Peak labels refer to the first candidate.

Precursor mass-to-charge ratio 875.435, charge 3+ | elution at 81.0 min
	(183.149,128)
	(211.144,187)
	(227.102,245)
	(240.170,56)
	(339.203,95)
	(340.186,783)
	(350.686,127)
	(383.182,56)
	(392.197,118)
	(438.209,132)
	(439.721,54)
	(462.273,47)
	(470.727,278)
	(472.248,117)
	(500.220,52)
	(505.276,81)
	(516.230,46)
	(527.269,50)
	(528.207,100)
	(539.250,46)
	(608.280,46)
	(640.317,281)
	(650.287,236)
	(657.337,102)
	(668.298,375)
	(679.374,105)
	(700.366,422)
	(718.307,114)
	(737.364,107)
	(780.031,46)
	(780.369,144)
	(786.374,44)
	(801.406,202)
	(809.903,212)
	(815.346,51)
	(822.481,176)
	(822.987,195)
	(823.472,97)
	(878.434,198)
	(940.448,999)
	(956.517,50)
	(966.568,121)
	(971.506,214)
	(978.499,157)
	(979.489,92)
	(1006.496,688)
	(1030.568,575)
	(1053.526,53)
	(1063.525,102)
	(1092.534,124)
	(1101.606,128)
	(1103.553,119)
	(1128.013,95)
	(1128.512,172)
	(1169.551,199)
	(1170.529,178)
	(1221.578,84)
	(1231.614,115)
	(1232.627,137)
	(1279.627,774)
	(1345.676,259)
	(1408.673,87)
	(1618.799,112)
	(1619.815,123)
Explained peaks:
* 472.248 = y4
* 657.337 = y6 +GQ
* 786.374 = y7 +E
* 940.448 = y9 +PG
* 470.727 = y9^2
* 1053.526 = y10 +L
* 527.269 = y10^2
* 1279.627 = y12 +PE
* 640.317 = y12^2
* 1408.673 = y13 +E
* 1618.799 = y15 +PL
* 809.903 = y15^2
* 438.209 = b4
* 539.250 = b5 +T
* 668.298 = b6 +E
* 383.182 = b7^2 +P
* 878.434 = b8 +I
* 439.721 = b8^2
* 1006.496 = b9 +Q
* 1103.553 = b10 +P
* 1345.676 = b12 +LE
* 650.287 = b6-H2O
* 978.499 = a9
* 183.149 = internal PI-CO
* 211.144 = internal PI
* 227.102 = internal EP
* 339.203 = internal PIQ
* 340.186 = internal EPI
* 1619.815 = y15+i
Best candidate: [+43.0058]-GHTVTEPIQPLEPELPGEGQPEAR, 99%
Modifications: carbamylation on the N-terminus
Molecular formula: C113H178N32O40
Monoisotopic mass: 2623.2878 Da
Matched intensity: 60%
Backbone bonds with an ion: 14 of 23
Protein: DNA-directed RNA polymerase I subunit RPA34 (POLR1G, O15446)
Location: 431-454
Protein's organism: Homo sapiens
Precursor neutral mass: 2623.283 Da
Stretches of unproven order: G1-V4, P13-E14, P16-G17, G19-Q20, P21-R24

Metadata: Biological source: Homo sapiens. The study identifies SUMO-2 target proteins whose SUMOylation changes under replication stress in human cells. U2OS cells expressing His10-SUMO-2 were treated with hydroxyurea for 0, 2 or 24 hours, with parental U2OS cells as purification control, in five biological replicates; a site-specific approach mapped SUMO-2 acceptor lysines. Conditions of this sample: strain: U2OS; treatment: untreated; time: 0 h; extract: His10-SUMO-2 conjugate purification (denaturing). Proteins were cut into peptides with trypsin. Fragmentation | HCD.